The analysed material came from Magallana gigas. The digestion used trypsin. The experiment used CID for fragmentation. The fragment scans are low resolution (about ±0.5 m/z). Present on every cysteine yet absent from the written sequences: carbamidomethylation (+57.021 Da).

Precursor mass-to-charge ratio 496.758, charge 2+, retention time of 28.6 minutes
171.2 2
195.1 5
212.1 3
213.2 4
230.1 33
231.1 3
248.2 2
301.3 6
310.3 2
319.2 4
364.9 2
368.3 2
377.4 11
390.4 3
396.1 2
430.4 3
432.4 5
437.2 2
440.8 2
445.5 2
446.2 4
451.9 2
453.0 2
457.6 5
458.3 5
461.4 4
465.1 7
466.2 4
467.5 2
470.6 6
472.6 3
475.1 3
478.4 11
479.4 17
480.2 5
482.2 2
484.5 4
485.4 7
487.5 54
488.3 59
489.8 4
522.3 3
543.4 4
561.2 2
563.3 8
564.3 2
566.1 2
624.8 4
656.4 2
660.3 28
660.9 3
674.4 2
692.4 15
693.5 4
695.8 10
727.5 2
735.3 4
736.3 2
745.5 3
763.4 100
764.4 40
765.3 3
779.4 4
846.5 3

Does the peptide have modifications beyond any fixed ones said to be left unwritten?
No modification to report.

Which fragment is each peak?
- 319.2: y3 +ATK
- 432.4: y4 +L
- 563.3: y5 +M
- 692.4: y6 +E
- 763.4: y7 +A
- 446.2: y8(2+) +Q
- 230.1: b2 +TQ
- 846.5: b8
- 212.1: b2-H2O
- 213.2: b2-NH3
- 656.4: b6-H2O
- 487.5: parent-H2O(2+)
- 564.3: y5+i
- 693.5: y6+i
- 764.4: y7+i

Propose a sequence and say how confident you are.
TQAEMLATK
Match confidence: 99%
Could also be: none in contention